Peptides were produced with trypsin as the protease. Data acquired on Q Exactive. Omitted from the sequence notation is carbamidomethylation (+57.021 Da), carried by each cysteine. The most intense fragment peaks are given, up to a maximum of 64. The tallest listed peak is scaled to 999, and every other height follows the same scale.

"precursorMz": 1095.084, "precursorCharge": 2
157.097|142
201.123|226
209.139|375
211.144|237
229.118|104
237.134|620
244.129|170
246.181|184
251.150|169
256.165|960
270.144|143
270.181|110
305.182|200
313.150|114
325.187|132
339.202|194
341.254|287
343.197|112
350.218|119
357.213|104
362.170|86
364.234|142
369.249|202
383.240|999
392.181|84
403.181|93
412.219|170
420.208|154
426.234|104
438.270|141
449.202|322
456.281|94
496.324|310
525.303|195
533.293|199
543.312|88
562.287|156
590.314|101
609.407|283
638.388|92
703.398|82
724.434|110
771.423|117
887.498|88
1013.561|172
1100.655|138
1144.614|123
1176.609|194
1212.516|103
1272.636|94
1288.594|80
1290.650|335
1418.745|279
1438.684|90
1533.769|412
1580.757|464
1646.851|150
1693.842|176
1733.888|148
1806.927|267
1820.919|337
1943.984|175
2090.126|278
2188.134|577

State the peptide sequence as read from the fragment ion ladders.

The neutral mass of the precursor (m/z 1095.084, 2+) is 2188.153 Da.

y ladder (C-terminus first), start = water + proton (19.018):
y2 246.181: +227.163 = a gap, perhaps K + V
y3 383.240: +137.059 = H
y4 496.324: +113.084 = L/I
y5 609.407: +113.083 = L/I
y6 724.434: +115.027 = D
y7 887.498: +163.064 = Y
y 1176.609: +289.111 = residues not identified by this step
y 1290.650: +114.041 = N
y 1418.745: +128.095 = K
y 1533.769: +115.024 = D
y 1646.851: +113.082 = L/I
y 1733.888: +87.037 = S
y 1820.919: +87.031 = S
Remainder from the last y ion to MH+: 368.24 = residues not identified by this step

b ions read from the N-terminal end; the starting point is a proton (1.007):
b 157.097: +156.090 = a gap, perhaps R, or G + V
b 256.165: +99.068 = V
b 369.249: +113.084 = L/I
b 456.281: +87.032 = S
b 543.312: +87.031 = S
b 771.423: +228.111 = a gap, perhaps D + L/I, or E + V, or M + P
b 1013.561: +242.138 = a gap, perhaps E + L/I, or K + N
b 1580.757: +567.196 = residues not identified by this step
b 1693.842: +113.085 = L/I
b 1806.927: +113.085 = L/I
b 1943.984: +137.057 = H
Remaining mass between the last b ion and MH+ - H2O: 227.17 = a gap, perhaps K + V

From these steps alone: <156.090>VLSSLDKN<289.111>YDLLH<227.163>. L stands for leucine or isoleucine, which have the same mass.

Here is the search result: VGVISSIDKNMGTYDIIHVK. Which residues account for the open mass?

VG accounts for the 156.090 gap (calc. 156.090).
MGT accounts for the 289.111 gap (calc. 289.110).
VK accounts for the 227.163 gap (calc. 227.163).
Calculated mass 2188.156 Da; observed 2188.153 Da.

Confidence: 99%
Assignments:
| m/z | ion |
|---|---|
| 157.097 | b2 |
| 201.123 | internal-IS |
| 209.139 | internal-HV-CO |
| 229.118 | internal-ID |
| 237.134 | internal-HV |
| 244.129 | internal-DK |
| 246.181 | y2 |
| 251.150 | internal-IH |
| 256.165 | b3 |
| 270.181 | internal-GVI |
| 341.254 | a4 |
| 350.218 | internal-IHV |
| 357.213 | internal-IDK |
| 364.234 | internal-IIH |
| 369.249 | b4 |
| 383.240 | y3 |
| 392.181 | internal-YDI |
| 403.181 | internal-SSID |
| 438.270 | b5-H2O |
| 456.281 | b5 |
| 496.324 | y4 |
| 525.303 | b6-H2O |
| 543.312 | b6 |
| 609.407 | y5 |
| 638.388 | b7-H2O |
| 724.434 | y6 |
| 771.423 | b8 |
| 887.498 | y7 |
| 1013.561 | b10 |
| 1176.609 | y10 |
| 1272.636 | y11-H2O |
| 1290.650 | y11 |
| 1418.745 | y12 |
| 1533.769 | y13 |
| 1580.757 | b15 |
| 1646.851 | y14 |
| 1693.842 | b16 |
| 1733.888 | y15 |
| 1806.927 | b17 |
| 1820.919 | y16 |
| 1943.984 | b18 |